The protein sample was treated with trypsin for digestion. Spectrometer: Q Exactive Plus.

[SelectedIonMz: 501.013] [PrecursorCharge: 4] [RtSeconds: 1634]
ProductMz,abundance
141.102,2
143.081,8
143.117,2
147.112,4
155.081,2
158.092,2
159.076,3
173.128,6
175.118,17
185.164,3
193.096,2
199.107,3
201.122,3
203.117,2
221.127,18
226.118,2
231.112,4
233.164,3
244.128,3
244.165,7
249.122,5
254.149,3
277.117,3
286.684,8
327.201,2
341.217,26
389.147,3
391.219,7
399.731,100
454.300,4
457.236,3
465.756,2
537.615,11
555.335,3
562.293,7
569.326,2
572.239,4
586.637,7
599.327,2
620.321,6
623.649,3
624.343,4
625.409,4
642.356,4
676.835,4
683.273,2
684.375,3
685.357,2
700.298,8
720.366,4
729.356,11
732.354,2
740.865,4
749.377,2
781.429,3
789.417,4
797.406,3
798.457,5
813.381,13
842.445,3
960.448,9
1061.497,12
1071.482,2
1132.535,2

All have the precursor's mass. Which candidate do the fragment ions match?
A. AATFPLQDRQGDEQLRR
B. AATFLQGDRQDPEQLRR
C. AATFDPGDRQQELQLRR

Selected: B, AATFLQGDRQDPEQLRR. The b and y ions that match come to 7 for A, 12 for B and 7 for C.

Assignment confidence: 0.99
Fragment matches: b2 (143.081); y1-17 (158.092); y1 (175.118); internal TF-28 (221.127); b3-18 (226.118); internal TF-18 (231.112); b3 (244.128); internal TF (249.122); y4^2 (286.684); y6-17^2 (391.219); y6^2 (399.731); y11^3 (457.236); y13^3 (537.615); y4-17 (555.335); y14^3 (586.637); y9^2 (599.327); y15^3 (620.321); internal PEQLR (624.343); y11-17^2 (676.835); y5-17 (684.375); y12-17^2 (740.865); y12^2 (749.377); y6-17 (781.429); y13-17^2 (797.406); y6 (798.457)